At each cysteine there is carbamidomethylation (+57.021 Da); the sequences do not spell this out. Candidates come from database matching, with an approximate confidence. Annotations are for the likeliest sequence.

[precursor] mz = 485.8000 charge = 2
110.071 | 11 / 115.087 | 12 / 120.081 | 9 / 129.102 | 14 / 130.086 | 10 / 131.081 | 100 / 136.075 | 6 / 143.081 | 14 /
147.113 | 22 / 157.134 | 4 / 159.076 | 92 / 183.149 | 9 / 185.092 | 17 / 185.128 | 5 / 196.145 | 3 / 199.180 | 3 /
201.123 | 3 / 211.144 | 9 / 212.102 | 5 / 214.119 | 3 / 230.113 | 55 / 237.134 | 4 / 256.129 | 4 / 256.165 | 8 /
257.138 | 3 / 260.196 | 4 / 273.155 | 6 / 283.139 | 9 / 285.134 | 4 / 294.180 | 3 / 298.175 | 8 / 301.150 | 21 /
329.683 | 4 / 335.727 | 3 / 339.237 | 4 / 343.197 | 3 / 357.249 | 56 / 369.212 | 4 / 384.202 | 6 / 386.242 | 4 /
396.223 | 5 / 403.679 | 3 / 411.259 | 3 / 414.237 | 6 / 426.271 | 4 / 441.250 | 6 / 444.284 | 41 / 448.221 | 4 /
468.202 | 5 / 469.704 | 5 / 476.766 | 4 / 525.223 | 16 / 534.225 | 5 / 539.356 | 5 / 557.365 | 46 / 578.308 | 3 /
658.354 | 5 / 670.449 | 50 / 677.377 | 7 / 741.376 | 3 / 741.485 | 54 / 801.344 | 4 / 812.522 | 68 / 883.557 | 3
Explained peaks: 147.113 y_1 +K, 260.196 y_2 +I, 357.249 y_3 +P, 444.284 y_4 +S, 557.365 y_5 +L, 670.449 y_6 +L, 335.727 y_6(2+), 741.485 y_7 +A, 812.522 y_8 +A, 883.557 y_9 +A, 159.076 b_2 +SA, 230.113 b_3 +A, 301.150 b_4 +A, 414.237 b_5 +L, 129.102 y_1-H2O, 130.086 y_1-NH3, 339.237 y_3-H2O, 426.271 y_4-H2O, 539.356 y_5-H2O, 212.102 b_3-H2O, 283.139 b_4-H2O, 396.223 b_5-H2O, 131.081 a_2, 273.155 a_4, 386.242 a_5, 115.087 internal-AA-CO, 143.081 internal-AA, 157.134 internal-AL-CO, 183.149 internal-PI-CO, 185.092 internal-SP, 185.128 internal-AL, 201.123 internal-LS, 211.144 internal-PI, 214.119 internal-AAA, 256.165 internal-AAL, 298.175 internal-LSP, 411.259 internal-LLSP
Call: SAAALLSPIK
How sure: 99%
PTMs: none
Formula: C44H79N11O13
Theoretical neutral mass: 969.5859 Da
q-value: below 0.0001
Protein match: Ankyrin-3 (ANK3, Q12955)
Protein's organism: Homo sapiens
Observed mass: 969.585 Da
Stretches of unproven order: none

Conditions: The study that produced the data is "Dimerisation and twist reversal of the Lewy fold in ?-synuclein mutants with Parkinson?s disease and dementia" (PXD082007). The sample originates from Homo sapiens. Digested with trypsin. Dissociation method: HCD.